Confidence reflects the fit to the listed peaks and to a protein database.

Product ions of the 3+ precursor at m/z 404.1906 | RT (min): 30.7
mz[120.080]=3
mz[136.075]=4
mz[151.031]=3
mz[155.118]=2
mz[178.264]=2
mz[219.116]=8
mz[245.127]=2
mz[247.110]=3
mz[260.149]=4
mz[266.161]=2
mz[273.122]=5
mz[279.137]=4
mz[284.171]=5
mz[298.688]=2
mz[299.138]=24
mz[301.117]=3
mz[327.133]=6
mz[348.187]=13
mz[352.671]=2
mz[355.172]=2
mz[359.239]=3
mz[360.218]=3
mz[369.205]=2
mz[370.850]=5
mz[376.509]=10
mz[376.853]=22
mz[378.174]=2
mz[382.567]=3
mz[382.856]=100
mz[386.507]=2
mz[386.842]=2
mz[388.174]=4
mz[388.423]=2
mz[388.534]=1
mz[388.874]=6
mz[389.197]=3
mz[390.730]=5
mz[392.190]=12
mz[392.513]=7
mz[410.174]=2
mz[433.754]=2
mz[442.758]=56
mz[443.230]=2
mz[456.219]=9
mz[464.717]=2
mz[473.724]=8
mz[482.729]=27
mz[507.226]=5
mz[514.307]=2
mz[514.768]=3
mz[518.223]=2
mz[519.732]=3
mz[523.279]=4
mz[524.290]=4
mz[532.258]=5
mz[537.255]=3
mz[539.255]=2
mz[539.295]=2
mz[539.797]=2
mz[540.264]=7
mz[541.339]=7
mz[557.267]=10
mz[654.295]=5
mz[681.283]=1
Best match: M(+15.99)VYPFTGDHK
P(correct): 99%
Mods: oxidation on M1
Elemental formula: C55H79N13O16S
Precursor error: +0.9 ppm
Cleavages seen: 7 of 9
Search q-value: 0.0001
From protein: ATP-citrate synthase (ACLY, P53396)
Protein's organism: Homo sapiens
Precursor neutral mass: 1209.550 Da
Residues whose order the peaks leave open: G7-D8, H9-K10
Peaks accounted for: 284.17: y2; 456.22: y4; 557.27: y5; 279.14: y5^2; 352.67: y6^2; 482.73: y8^2; 532.26: y9^2; 247.11: b2; 410.17: b3; 507.23: b4; 654.30: b5; 266.16: y2-H2O; 539.26: y5-H2O; 392.19: y7-H2O^2; 473.72: y8-H2O^2; 443.23: b4-CH4SO; 219.12: a2; 382.86: parent-CH4SO^3; 518.22: internal PFTGD; 120.08: F immonium; 136.08: Y immonium

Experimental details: The sample was taken from Homo sapiens. Experimental condition: extract: HLA ligand immunoaffinity purification; method: Orbitrap Fusion Lumos DDA. The peptides were analyzed without enzymatic digestion. Tandem mass spectra were obtained by CID.